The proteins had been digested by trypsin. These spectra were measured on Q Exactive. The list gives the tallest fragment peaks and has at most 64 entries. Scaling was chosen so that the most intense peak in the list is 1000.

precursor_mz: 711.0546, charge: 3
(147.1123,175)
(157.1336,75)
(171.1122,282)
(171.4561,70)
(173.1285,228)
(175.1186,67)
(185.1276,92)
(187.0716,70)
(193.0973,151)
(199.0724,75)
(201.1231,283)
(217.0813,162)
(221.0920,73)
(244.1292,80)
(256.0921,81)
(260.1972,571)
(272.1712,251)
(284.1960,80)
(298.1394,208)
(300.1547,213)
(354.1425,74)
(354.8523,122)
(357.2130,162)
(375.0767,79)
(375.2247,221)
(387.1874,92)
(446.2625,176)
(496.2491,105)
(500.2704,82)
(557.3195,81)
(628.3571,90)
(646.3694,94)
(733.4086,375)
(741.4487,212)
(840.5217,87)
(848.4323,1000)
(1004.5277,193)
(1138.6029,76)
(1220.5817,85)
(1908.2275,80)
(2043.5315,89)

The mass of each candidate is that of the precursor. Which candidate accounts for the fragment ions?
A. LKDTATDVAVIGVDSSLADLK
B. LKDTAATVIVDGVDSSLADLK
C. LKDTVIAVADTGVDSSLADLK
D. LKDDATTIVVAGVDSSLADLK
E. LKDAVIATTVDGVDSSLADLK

C, i.e. LKDTVIAVADTGVDSSLADLK. Match counts for b and y ions: 9 for A, 9 for B, 13 for C, 9 for D and 9 for E.

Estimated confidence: 99%
What each peak is:
y8	848.4323
y2	260.1972
y7	733.4086
int(TV)	201.1231
int(AV)	171.1122
int(TV-CO)	173.1285
y3	375.2247
int(LAD)	300.1547
b7	741.4487
y10	1004.5277
y4	446.2625
y1	147.1123
int(DT)	217.0813
b3	357.2130
y6	646.3694
int(IA)	185.1276
int(VADT)	387.1874
y6-H2O	628.3571
b8	840.5217
y12	1220.5817
b5	557.3195
int(VIA)	284.1960
int(KD)	244.1292
int(IA-CO)	157.1336
int(DT-H2O)	199.0724
int(AD)	187.0716